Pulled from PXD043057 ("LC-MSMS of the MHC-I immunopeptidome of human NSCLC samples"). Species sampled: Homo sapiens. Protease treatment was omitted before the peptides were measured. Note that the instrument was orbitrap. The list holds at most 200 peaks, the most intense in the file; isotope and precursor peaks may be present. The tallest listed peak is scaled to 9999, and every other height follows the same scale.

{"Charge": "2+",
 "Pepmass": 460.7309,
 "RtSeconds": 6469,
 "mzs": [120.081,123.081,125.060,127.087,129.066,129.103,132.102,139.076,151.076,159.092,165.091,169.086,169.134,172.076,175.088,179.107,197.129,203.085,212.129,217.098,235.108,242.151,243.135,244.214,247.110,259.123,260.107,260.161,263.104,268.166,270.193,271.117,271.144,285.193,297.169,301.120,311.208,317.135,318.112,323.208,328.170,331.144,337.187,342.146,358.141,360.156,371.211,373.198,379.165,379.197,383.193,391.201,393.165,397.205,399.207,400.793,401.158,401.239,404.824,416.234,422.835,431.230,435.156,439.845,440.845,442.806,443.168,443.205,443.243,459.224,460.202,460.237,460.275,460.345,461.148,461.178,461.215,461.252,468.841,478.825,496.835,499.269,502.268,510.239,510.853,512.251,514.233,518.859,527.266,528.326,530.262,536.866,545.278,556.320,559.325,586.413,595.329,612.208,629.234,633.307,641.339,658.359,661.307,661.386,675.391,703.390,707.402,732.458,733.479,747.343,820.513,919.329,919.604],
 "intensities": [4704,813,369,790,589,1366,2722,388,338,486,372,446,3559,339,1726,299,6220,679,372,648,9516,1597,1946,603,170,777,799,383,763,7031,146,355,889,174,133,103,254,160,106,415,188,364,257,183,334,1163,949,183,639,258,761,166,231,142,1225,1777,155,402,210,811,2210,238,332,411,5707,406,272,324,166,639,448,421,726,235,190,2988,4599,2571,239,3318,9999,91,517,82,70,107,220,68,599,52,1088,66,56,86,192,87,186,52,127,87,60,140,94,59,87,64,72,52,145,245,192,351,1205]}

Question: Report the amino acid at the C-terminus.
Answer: Leucine or isoleucine (L/I)

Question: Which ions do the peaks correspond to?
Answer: {"132.10": "y1", "260.16": "y2", "391.20": "y3", "658.36": "y6", "263.10": "b2", "360.16": "b3", "530.26": "b5", "661.31": "b6", "242.15": "y2-H2O", "243.14": "y2-NH3", "641.34": "y6-NH3", "342.15": "b3-H2O", "512.25": "b5-H2O", "235.11": "a2", "502.27": "a5", "633.31": "a6", "268.17": "internal PVA", "331.14": "internal AMQ", "399.21": "internal PVAM", "527.27": "internal PVAMQ", "120.08": "F immonium"}

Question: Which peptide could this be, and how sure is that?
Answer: DFPVAMQI - very high

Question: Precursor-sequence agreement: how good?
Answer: -0.1 ppm, based on a calculated m/z of 460.7309.

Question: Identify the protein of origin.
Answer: Clathrin heavy chain 2 (CLTCL1, P53675), residues 259 to 266; the same sequence is also encoded elsewhere (other genes: 1).

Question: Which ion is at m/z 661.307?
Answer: The peak at m/z 661.307 is the ion b6, which here means the first 6 residues (DFPVAM), charge 1+.